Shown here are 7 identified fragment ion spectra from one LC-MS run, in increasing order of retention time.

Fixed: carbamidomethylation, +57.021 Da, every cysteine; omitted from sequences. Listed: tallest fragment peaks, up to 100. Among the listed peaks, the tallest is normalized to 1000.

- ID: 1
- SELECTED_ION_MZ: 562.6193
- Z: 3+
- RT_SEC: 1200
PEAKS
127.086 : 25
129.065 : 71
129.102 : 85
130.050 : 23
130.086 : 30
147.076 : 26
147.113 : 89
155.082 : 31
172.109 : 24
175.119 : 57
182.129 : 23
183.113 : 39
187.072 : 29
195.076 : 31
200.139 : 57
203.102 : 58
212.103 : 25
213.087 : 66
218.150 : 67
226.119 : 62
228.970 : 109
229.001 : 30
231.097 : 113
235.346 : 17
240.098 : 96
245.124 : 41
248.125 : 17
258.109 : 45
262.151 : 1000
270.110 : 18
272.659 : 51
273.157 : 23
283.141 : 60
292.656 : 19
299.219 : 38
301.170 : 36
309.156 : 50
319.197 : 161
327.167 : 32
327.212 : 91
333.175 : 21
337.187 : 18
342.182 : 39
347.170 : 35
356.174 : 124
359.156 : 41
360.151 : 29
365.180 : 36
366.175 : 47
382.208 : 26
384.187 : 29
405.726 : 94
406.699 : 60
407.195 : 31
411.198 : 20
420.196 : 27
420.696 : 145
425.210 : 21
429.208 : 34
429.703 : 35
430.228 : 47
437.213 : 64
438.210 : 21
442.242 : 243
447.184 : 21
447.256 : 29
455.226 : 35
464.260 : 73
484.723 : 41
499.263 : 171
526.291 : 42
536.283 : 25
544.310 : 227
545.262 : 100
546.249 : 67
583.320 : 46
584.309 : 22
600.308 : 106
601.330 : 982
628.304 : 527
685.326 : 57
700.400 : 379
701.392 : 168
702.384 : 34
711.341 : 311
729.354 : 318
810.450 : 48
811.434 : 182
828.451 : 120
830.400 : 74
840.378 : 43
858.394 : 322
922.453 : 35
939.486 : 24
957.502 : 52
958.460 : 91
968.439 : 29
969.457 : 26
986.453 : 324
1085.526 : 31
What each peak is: 127.086 int GP-CO | 129.102 y1-H2O | 130.086 y1-NH3 | 147.113 y1 | 155.082 int GP | 187.072 int GE | 200.139 y2-H2O | 203.102 int ET-CO | 213.087 int ET-H2O | 218.150 y2 | 226.119 int PQ | 231.097 int ET | 240.098 int EQ-H2O | 258.109 int EQ | 272.659 y5²⁺ | 283.141 int GPQ | 292.656 y6-NH3²⁺ | 299.219 a3 | 301.170 y6²⁺ | 309.156 int PQT-H2O | 319.197 y3 | 327.167 int PQT | 327.212 b3 | 356.174 b7-H2O²⁺ | 359.156 int TEQ | 365.180 b7²⁺ | 382.208 int QVGP | 384.187 int GPQT | 405.726 y8-H2O²⁺ | 420.696 b8-H2O²⁺ | 425.210 b4-NH3 | 429.703 b8²⁺ | 430.228 y4-NH3 | 442.242 b4 | 447.256 y4 | 484.723 b9-H2O²⁺ | 499.263 b5 | 544.310 y5 | 583.320 y6-H2O | 584.309 y6-NH3 | 600.308 a6 | 601.330 y6 | 628.304 b6 | 700.400 y7 | 711.341 b7-H2O | 729.354 b7 | 810.450 y8-H2O | 811.434 y8-NH3 | 828.451 y8 | 830.400 a8 | 840.378 b8-H2O | 858.394 b8 | 939.486 y9-H2O | 957.502 y9 | 958.460 a9 | 968.439 b9-H2O | 986.453 b9 | 1085.526 b10
Call: RAVDGETEQVGPQTAK (99%)

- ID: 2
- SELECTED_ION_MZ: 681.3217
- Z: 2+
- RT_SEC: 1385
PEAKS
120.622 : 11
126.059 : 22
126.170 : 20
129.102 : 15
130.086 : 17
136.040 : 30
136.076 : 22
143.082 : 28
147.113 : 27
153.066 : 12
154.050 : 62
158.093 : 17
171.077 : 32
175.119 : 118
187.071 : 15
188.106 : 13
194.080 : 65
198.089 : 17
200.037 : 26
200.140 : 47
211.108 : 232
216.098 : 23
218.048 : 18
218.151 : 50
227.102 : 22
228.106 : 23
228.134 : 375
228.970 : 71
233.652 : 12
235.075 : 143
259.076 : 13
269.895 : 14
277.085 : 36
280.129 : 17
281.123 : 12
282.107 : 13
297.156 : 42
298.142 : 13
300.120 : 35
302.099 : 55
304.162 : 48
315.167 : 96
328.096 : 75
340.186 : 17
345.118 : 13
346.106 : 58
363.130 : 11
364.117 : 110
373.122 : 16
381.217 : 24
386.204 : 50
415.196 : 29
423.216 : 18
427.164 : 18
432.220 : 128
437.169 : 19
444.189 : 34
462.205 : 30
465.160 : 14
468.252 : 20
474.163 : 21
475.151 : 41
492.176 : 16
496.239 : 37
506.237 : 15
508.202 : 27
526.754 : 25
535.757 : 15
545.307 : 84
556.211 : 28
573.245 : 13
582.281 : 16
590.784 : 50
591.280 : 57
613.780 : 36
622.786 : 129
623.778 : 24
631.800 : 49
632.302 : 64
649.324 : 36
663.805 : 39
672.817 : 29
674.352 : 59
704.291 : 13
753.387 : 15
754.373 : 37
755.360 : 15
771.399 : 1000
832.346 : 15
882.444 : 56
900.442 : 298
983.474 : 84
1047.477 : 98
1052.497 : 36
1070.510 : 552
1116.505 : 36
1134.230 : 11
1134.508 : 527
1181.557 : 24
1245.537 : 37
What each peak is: 158.093 y1-NH3 | 175.119 y1 | 198.089 int QS-H2O | 200.140 a2 | 211.108 b2-NH3 | 216.098 int QS | 227.102 int EP | 228.134 b2 | 235.075 int SM[Oxidation] | 259.076 int M[Oxidation]E-H2O | 277.085 int M[Oxidation]E | 297.156 b3-H2O | 298.142 b3-NH3 | 304.162 y2 | 315.167 b3 | 340.186 int PEI | 346.106 int SM[Oxidation]E-H2O | 364.117 int SM[Oxidation]E | 386.204 y6²⁺ | 415.196 y3-NH3 | 432.220 y3 | 444.189 b4-H2O | 462.205 b4 | 492.176 int QSM[Oxidation]E | 545.307 y4 | 622.786 y10-H2O²⁺ | 649.324 precursor-CH4SO²⁺ | 674.352 y5 | 753.387 y6-H2O | 754.373 y6-NH3 | 771.399 y6 | 900.442 y7 | 983.474 y8-CH4SO | 1047.477 y8 | 1070.510 y9-CH4SO | 1116.505 y9-H2O | 1134.508 y9 | 1245.537 y10-NH3
Call: VQSM[Oxidation]EPEIQER (99%)

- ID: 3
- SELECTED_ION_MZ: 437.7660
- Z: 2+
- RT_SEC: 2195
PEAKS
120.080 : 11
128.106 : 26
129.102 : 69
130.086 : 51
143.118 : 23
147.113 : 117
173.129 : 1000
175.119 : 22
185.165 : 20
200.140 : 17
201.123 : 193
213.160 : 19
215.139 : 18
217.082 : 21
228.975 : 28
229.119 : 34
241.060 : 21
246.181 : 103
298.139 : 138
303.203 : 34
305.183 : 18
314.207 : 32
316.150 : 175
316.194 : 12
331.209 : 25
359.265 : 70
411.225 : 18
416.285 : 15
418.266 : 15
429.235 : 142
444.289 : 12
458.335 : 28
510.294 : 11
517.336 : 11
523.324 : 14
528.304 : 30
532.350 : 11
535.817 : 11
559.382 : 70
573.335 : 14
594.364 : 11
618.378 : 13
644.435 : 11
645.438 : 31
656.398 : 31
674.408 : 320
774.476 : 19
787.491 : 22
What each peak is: 129.102 y1-H2O | 130.086 y1-NH3 | 147.113 y1 | 173.129 a2 | 185.165 int VL-CO | 201.123 b2 | 213.160 int VL | 217.082 int DT | 229.119 int LD | 246.181 y2 | 298.139 b3-H2O | 314.207 int TVL | 316.150 b3 | 359.265 y3 | 429.235 int LDTV | 458.335 y4 | 559.382 y5 | 656.398 y6-H2O | 674.408 y6 | 787.491 y7
Call: SLDTVLVK (99%)

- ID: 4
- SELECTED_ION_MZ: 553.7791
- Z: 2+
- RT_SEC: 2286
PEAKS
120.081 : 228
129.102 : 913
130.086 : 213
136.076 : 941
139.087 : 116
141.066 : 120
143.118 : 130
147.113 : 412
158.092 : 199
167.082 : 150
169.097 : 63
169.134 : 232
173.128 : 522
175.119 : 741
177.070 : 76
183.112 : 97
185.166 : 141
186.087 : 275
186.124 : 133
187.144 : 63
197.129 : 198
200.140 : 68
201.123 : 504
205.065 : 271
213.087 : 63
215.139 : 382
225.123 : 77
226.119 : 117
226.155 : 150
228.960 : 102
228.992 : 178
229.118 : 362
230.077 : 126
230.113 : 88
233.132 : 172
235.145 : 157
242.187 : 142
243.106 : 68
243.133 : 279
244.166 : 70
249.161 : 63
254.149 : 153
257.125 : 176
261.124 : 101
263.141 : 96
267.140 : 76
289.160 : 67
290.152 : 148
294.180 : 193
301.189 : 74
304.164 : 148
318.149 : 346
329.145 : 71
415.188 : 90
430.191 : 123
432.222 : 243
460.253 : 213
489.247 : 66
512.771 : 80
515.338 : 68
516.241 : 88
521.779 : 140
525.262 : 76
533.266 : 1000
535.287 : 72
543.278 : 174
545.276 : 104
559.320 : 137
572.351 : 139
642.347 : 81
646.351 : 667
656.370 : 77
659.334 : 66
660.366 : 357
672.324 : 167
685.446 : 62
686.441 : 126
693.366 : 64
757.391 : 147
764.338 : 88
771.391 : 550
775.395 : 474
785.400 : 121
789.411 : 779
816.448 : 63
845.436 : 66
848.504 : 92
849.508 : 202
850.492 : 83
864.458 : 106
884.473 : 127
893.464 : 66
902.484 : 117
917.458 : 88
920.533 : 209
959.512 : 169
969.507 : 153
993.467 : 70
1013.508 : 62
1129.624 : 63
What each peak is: 141.066 b2-CH4SO | 158.092 y1-NH3 | 175.119 y1 | 177.070 a2 | 205.065 b2 | 254.149 b3-CH4SO | 290.152 a3 | 318.149 b3 | 460.253 y4 | 521.779 precursor-CH4SO²⁺ | 559.320 y5 | 660.366 y6 | 771.391 y7-H2O | 789.411 y7 | 884.473 y8-H2O | 902.484 y8 | 959.512 y9
Call: M[Oxidation]GIETVAVDR (99%)

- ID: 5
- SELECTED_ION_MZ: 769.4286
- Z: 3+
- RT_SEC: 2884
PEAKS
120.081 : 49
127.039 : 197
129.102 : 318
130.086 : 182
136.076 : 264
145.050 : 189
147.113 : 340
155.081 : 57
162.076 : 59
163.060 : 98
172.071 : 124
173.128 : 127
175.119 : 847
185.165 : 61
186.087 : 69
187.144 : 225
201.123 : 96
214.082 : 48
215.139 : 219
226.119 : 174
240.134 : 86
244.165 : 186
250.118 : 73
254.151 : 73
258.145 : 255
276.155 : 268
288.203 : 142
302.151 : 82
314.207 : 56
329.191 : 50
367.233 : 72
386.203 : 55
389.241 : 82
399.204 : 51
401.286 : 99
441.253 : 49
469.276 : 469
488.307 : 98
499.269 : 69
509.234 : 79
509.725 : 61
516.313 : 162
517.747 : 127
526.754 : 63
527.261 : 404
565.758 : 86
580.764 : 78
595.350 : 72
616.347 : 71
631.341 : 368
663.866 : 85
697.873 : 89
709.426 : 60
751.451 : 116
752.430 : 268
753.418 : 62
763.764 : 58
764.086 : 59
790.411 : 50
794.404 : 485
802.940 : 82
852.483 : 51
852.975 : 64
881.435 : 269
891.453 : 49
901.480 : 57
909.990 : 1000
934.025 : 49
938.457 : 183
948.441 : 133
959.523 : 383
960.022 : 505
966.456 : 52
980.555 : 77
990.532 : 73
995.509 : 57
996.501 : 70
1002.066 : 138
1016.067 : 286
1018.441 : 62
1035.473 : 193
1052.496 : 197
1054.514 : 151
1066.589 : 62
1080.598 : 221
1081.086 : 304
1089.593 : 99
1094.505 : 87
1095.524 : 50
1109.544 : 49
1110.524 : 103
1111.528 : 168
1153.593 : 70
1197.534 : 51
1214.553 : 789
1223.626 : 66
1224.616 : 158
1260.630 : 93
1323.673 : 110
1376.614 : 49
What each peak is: 129.102 y1-H2O | 130.086 y1-NH3 | 147.113 y1 | 258.145 y2-H2O | 276.155 y2 | 314.207 int LLS | 389.241 y3 | 441.253 b4 | 488.307 y4 | 663.866 y11²⁺ | 697.873 b12²⁺ | 802.940 b14²⁺ | 852.483 b15²⁺ | 901.480 b16-NH3²⁺ | 909.990 b16²⁺ | 959.523 b17²⁺ | 960.022 b17²⁺ M+1 | 980.555 b9 | 1016.067 b18²⁺ | 1080.598 b19²⁺
Call: LGNRPLLSEEREPLVDVIEK (90%)

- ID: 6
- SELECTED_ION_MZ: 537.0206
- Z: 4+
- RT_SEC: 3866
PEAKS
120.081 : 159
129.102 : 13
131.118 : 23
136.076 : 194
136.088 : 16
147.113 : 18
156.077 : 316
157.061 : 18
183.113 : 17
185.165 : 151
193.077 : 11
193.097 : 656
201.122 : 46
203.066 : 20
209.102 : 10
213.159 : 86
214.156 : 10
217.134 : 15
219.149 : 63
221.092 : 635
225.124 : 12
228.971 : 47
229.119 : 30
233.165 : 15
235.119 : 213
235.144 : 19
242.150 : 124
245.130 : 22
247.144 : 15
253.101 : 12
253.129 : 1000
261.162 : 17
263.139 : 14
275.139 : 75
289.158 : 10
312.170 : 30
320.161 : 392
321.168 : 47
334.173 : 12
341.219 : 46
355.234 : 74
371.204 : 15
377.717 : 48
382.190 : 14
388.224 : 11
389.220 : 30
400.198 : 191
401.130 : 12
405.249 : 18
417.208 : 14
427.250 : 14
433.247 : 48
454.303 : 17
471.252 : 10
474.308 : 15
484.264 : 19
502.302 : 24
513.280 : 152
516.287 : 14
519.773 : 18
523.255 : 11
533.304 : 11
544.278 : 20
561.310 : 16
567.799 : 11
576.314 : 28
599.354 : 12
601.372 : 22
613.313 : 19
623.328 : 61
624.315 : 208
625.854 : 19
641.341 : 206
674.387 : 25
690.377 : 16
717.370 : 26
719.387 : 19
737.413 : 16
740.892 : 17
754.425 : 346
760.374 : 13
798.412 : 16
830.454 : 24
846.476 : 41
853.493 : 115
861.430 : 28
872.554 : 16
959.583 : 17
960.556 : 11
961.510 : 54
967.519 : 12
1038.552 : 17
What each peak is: 120.081 imm F | 136.076 imm Y | 219.149 a2 | 247.144 b2 | 334.173 b3 | 484.264 y7²⁺ | 519.773 y8²⁺ | 567.799 y9-NH3²⁺ | 576.314 y9²⁺ | 625.854 y10²⁺ | 690.377 y11²⁺ | 717.370 y5 | 740.892 y12²⁺ | 798.412 y13²⁺ | 830.454 y6 | 967.519 y7 | 1038.552 y8
Call: FVSDTDTEVIAHLIEHYR (90%)

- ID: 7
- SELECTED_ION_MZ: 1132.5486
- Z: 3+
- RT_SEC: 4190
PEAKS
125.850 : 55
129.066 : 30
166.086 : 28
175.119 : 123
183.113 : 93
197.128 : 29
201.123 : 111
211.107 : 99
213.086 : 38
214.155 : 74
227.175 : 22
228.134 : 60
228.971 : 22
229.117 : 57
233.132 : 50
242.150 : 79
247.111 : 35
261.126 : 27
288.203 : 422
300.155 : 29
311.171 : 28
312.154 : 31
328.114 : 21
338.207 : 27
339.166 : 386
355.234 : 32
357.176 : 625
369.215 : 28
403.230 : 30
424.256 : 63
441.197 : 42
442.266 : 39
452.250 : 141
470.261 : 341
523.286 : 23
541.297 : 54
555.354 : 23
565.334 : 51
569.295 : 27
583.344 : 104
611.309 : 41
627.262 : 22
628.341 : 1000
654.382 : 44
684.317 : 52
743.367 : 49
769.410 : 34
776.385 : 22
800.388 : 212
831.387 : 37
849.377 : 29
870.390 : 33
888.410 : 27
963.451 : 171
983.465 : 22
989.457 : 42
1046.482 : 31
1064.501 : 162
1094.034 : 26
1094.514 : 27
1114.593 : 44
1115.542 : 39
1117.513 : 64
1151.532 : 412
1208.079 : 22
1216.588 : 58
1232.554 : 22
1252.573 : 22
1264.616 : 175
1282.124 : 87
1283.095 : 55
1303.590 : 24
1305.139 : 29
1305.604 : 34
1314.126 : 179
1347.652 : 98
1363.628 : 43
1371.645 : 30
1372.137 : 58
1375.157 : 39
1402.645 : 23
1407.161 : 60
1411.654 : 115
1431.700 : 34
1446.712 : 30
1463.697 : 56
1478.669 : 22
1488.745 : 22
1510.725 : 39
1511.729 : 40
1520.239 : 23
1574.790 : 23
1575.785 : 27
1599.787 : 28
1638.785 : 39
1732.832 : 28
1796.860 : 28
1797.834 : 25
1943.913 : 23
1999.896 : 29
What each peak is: 129.066 int GA | 175.119 y1 | 201.123 a2 | 211.107 b2-H2O | 213.086 int DP | 214.155 int QI-CO | 227.175 int II | 228.134 int VQ | 229.117 b2 | 233.132 int M[Oxidation]I-CO | 242.150 int QI | 247.111 int VM[Oxidation] | 261.126 int M[Oxidation]I | 288.203 y2 | 300.155 int IAD | 312.154 int PDV | 328.114 int DPD | 339.166 b3-H2O | 355.234 int QII | 357.176 b3 | 403.230 y3 | 441.197 int PDVE | 442.266 a4 | 452.250 b4-H2O | 470.261 b4 | 555.354 a5 | 565.334 b5-H2O | 569.295 int PDVEK | 583.344 b5 | 611.309 y5-NH3 | 628.341 y5 | 654.382 b6 | 684.317 int PDVEKD | 743.367 y6 | 769.410 b7 | 800.388 y7 | 963.451 y8 | 1046.482 y9-H2O | 1064.501 y9 | 1094.034 y20²⁺ | 1151.532 y10 | 1208.079 y22²⁺ | 1264.616 y11 | 1282.124 y24-CH4SO²⁺ | 1305.604 y24-NH3²⁺ | 1314.126 y24²⁺ | 1347.652 y12-CH4SO | 1371.645 y25²⁺ | 1372.137 y25²⁺ M+1 | 1375.157 y26-CH4SO²⁺ | 1407.161 y26²⁺ | 1411.654 y12 | 1431.700 y27-CH4SO²⁺ | 1463.697 y27²⁺ | 1510.725 y13 | 1511.729 y28-NH3²⁺ | 1520.239 y28²⁺ | 1574.790 y15-CH4SO | 1575.785 y15-CH4SO M+1 | 1599.787 b14 | 1638.785 y15 | 1796.860 y17 | 1943.913 y18
Call: EVQIIADPDVEKDFGTGAVM[Oxidation]ISTYGDPQDIR (99%)

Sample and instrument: Recorded for this sample: organism: Metallosphaera javensis and Candidatus Micrarchaeota ARM-1; material: whole cells; treatment: co-culture with symbiont ARM-1. Proteolysis was carried out with trypsin. Mass spectrometer: Orbitrap Exploris 480. Fragmentation method: HCD.